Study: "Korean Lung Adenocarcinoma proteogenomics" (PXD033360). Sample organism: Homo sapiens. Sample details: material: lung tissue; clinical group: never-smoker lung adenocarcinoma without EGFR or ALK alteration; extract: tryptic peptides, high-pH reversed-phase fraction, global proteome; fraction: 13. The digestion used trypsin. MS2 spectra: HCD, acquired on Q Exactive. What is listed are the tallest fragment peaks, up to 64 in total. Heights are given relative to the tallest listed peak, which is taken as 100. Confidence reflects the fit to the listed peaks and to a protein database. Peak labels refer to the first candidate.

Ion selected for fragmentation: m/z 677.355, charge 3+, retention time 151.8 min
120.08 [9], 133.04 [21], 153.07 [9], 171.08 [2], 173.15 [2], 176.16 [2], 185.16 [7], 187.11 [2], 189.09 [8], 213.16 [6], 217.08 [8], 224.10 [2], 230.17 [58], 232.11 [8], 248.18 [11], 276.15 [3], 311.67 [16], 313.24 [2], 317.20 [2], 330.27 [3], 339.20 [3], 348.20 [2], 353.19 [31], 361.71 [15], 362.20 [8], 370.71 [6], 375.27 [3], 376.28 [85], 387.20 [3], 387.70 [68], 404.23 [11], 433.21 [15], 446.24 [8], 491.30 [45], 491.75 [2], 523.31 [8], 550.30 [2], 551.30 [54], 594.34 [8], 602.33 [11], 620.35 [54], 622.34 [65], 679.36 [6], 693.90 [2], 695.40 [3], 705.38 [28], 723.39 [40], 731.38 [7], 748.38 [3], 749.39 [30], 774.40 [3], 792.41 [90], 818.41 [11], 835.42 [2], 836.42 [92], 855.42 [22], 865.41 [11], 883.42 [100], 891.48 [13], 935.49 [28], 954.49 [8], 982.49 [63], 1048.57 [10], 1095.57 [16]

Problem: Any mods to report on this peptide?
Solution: The answer is yes: a TMT 6/10/11-plex tag on the N-terminus, carbamidomethylation on C6 and a TMT 6/10/11-plex tag on K14.

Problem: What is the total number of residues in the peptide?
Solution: 14 residues long.

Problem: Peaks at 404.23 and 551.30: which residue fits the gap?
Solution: The step is 147.07; phenylalanine (F) has residue mass 147.07 and matches it.

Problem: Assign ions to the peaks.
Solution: 120.08 [Imm-F], 133.04 [Imm-C(cam)], 185.16 [VL-CO internal], 187.11 [VS internal], 189.09 [SE-CO internal], 213.16 [VL internal], 217.08 [SE internal], 230.17 [cleaved tag], 317.20 [b1], 376.28 [y1], 404.23 [b2], 491.30 [y2], 523.31 [a3], 551.30 [b3], 594.34 [a4], 602.33 [y3-H2O], 620.35 [y3], 622.34 [b4], 695.40 [a5], 705.38 [b5-H2O], 723.39 [b5], 731.38 [y4-H2O], 749.39 [y4], 818.41 [y5-H2O], 836.42 [y5], 855.42 [a6], 865.41 [b6-H2O], 883.42 [b6], 935.49 [y6], 954.49 [a7], 982.49 [b7], 1048.57 [y7], 1095.57 [b8]

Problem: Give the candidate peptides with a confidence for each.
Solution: [+229.1629]-SSFATC[+57.0215]VLVSEEDK[+229.1629]
Probability correct: 0.99
Could also be: none found

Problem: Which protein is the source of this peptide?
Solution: Fructose-1,6-bisphosphatase 1 (FBP1, P09467), residues 88 to 101.

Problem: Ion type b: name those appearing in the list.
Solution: b1, b2, b3, b4, b5, b6, b7 and b8.

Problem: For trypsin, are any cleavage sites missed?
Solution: No site was missed.